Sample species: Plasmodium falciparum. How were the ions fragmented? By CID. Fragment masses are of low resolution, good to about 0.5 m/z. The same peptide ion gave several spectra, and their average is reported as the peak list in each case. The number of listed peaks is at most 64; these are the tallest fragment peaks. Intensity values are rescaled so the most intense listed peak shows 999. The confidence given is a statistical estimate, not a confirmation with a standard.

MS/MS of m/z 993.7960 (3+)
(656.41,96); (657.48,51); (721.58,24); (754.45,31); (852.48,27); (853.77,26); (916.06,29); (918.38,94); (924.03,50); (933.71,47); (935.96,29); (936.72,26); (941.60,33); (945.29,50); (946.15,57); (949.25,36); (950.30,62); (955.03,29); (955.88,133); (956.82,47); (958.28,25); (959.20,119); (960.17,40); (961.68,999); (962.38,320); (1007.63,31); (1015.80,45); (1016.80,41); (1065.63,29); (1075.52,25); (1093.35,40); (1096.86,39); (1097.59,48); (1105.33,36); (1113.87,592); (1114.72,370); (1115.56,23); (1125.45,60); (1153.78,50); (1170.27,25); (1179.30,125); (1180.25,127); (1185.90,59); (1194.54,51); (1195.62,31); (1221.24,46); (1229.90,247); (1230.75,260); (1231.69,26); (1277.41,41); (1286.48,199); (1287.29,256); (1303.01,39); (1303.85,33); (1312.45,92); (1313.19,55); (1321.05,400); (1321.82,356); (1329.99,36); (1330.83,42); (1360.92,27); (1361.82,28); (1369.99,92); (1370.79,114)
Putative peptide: LKS(ph)ITMPVLSC(cam)TC(cam)TLTNEEKEWMK
P(correct): 0.80
Other contenders: LKSIT(ph)MPVLSC(cam)TC(cam)TLTNEEKEWMK [0.15]
Marked peaks for the leading candidate: y9 = 1194.54, y15++ = 959.20, y18++ = 1113.87, y19++ = 1179.30, y20++ = 1229.90, y21++ = 1286.48, y22++ = 1369.99, b6 = 754.45, y7-NH3 = 962.38, y8-H2O = 1075.52, y22-H3PO4++ = 1321.05, b6-H3PO4 = 656.41, b8-H3PO4 = 852.48, y9 isotope = 1195.62